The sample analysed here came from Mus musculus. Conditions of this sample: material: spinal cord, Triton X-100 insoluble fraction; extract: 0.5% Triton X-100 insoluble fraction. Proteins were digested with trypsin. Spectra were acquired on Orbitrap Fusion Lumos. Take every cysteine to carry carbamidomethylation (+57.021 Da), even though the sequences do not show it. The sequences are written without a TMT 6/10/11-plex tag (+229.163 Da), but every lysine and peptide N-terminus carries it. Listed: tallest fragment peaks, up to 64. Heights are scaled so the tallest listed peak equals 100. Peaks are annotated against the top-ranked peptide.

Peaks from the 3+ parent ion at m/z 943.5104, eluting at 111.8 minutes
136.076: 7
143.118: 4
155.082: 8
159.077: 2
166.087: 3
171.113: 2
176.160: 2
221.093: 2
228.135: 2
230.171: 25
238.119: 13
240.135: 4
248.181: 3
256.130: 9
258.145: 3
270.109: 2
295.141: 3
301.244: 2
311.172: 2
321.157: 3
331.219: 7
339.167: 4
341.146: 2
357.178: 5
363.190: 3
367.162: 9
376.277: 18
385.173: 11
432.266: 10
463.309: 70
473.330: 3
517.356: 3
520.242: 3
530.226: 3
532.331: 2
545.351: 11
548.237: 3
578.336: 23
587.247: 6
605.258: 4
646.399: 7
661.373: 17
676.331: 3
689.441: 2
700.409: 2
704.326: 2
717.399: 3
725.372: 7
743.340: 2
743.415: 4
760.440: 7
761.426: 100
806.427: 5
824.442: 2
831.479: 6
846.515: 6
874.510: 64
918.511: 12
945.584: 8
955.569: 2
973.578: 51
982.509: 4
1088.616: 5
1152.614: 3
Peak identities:
- 376.277: y1 +K
- 463.309: y2 +S
- 578.336: y3 +N(deam)
- 725.372: y4 +M(ox)
- 363.190: y4 2+
- 824.442: y5 +V
- 982.509: y7 +SA
- 1152.614: y9 +GI
- 331.219: b1 +T
- 432.266: b2 +T
- 545.351: b3 +L
- 646.399: b4 +T
- 761.426: b5 +D
- 874.510: b6 +L
- 973.578: b7 +V
- 661.373: y4-CH4SO
- 760.440: y5-CH4SO
- 806.427: y5-H2O
- 831.479: y6-CH4SO
- 918.511: y7-CH4SO
- 1088.616: y9-CH4SO
- 743.415: b5-H2O
- 955.569: b7-H2O
- 517.356: a3
- 846.515: a6
- 945.584: a7
- 143.118: internal-GI-CO
- 155.082: internal-PG
- 159.077: internal-GT
- 171.113: internal-GI
- 221.093: internal-YG
- 238.119: internal-PGT-H2O
- 240.135: internal-GIS-H2O
- 256.130: internal-PGT
- 258.145: internal-GIS
- 385.173: internal-PGTE
- 548.237: internal-PGTEY
- 605.258: internal-PGTEYG
- 136.076: immonium Y
- 230.171: intact tag
What it could be:
1) TTLTDLVPGTEYGVGISAVM(ox)N(deam)SK (99%)
PTMs: oxidation on M20 and deamidation on N21
Calculated monoisotopic mass: 2827.4931 Da
Mass error: +5.8 ppm
Explained intensity: 88%
Backbone bonds with an ion: 14 of 22
Protein: Tenascin-R (Tnr, Q8BYI9)
Location: 651-673
Protein's organism: Mus musculus
Order not shown by the fragments: P8-V14, G15-I16, S17-A18